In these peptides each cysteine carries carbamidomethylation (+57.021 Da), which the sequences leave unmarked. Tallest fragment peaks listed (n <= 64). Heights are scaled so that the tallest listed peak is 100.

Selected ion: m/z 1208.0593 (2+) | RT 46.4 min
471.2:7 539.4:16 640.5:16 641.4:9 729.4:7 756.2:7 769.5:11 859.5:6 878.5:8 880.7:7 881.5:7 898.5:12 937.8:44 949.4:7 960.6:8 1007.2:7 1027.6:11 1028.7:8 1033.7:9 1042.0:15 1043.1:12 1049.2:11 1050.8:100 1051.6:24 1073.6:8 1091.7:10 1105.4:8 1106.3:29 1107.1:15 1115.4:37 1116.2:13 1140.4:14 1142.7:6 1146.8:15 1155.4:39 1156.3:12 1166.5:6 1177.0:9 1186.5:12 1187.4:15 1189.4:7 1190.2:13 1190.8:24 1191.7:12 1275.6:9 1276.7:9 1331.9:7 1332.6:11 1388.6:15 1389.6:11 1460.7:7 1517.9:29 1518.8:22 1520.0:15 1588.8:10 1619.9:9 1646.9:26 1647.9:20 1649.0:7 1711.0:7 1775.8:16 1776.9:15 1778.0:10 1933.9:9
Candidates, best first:
* GEEPEYTALRELEEETGYTAK, probability 99%
Calculated mass: 2414.1125 Da
Precursor mass error: -3.5 ppm
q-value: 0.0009
Precursor neutral mass: 2414.104 Da
Fragment assignments: y18²⁺ (1050.8); y16²⁺ (937.8); y19²⁺ (1115.4); b13 (1517.9); y19-H2O²⁺ (1106.3); b14 (1646.9); b13 iso1 (1518.8); b14 iso1 (1647.9); b15 (1775.8); y6 (640.5); y5 (539.4); b12 (1388.6); b15 iso1 (1776.9); b10 (1146.8); y8 (898.5); b12 iso1 (1389.6); y9 (1027.6); y7 (769.5); b18²⁺ (1049.2); b11 (1275.6); b11 iso1 (1276.7); b17 (1933.9); y9 iso1 (1028.7); y15 (1711.0); y8-H2O (880.7); b8-H2O (859.5)

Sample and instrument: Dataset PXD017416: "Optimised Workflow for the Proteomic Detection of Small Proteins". Sample organism: Bacillus subtilis subsp. subtilis str. 168. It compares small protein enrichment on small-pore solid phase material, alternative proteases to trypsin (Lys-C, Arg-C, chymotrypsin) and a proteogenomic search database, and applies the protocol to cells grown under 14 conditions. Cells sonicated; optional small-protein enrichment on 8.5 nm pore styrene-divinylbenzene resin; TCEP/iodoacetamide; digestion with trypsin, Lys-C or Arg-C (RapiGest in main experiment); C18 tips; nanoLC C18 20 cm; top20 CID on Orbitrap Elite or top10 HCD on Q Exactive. Recorded for this sample: strain: 168 trp+; material: cells (intracellular proteins); extract: Lys-C digest; method: LTQ Orbitrap Elite, CID. The protease here was trypsin. The technique used to fragment the peptides was CID. Fragment masses are of low resolution, good to about 0.5 m/z.